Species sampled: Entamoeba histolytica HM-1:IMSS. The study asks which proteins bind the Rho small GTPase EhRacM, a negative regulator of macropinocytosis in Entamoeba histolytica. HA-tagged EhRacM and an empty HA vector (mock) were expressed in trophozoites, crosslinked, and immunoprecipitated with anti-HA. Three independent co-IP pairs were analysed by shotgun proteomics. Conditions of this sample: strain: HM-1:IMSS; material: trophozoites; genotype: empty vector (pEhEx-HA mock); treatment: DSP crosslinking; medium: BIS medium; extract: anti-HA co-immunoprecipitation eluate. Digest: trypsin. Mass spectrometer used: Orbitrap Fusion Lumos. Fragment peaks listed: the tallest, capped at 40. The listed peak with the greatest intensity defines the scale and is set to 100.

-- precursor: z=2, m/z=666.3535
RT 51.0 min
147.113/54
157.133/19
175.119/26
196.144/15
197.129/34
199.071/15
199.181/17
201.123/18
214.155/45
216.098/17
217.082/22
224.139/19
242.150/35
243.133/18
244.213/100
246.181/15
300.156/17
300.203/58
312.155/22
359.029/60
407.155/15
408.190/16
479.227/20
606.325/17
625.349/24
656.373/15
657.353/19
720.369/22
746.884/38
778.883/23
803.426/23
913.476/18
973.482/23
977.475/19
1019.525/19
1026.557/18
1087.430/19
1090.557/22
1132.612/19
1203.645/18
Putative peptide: QLLEQLQANM[+15.9949]K 0.99
Modified residues: oxidation on M10; Molecular formula: C56H98N16O19S; Error: +0.7 ppm; Intensity explained: 33%; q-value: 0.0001; Neutral mass: 1330.692 Da
Annotated peaks: y1 (147.113), a2 (214.155), b2 (242.150), y9 (1090.557), y6 (720.369), y4 (479.227), y8 (977.475), b2-H2O (224.139), precursor-H2O++ (657.353), y9-CH4SO (1026.557), y8-CH4SO (913.476), y10 (1203.645), y3 (408.190), y6-CH4SO (656.373)